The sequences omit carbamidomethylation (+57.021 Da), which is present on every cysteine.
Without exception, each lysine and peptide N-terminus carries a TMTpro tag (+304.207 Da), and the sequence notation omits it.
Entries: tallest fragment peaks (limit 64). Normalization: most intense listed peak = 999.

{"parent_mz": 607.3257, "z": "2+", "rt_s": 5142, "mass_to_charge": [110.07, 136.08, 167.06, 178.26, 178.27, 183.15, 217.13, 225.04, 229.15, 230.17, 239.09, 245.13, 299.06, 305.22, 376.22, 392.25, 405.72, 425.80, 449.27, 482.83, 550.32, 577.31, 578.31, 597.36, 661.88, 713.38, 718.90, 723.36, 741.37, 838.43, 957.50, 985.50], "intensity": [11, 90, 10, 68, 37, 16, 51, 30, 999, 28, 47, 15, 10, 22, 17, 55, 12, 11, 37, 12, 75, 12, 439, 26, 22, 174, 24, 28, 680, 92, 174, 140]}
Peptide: SGEYPFPL
Conf.: very strong
PTMs: only the fixed ones
Precursor error: +1.4 ppm
Intensity explained: 89%
Bonds covered: 6 of 7
Precursor neutral mass: 1212.637 Da
Order not fixed by the main ion series: P7-L8
Fragment assignments:
y2	229.15
y3	376.22
b1	392.25
b2	449.27
b3	578.31
b4	741.37
b5	838.43
b6	985.50
b4-H2O	723.36
a3	550.32
a4	713.38
a6	957.50
internal PF-CO	217.13
internal PF	245.13
Y immonium	136.08
whole tag	305.22

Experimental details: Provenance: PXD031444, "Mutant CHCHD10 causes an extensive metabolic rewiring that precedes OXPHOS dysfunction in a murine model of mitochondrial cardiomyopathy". The sample was taken from Mus musculus. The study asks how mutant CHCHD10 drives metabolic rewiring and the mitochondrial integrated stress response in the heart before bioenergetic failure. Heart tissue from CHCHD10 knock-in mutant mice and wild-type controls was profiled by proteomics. The sample: material: heart. The digest was prepared with trypsin. Acquired on Orbitrap Fusion Lumos with HCD.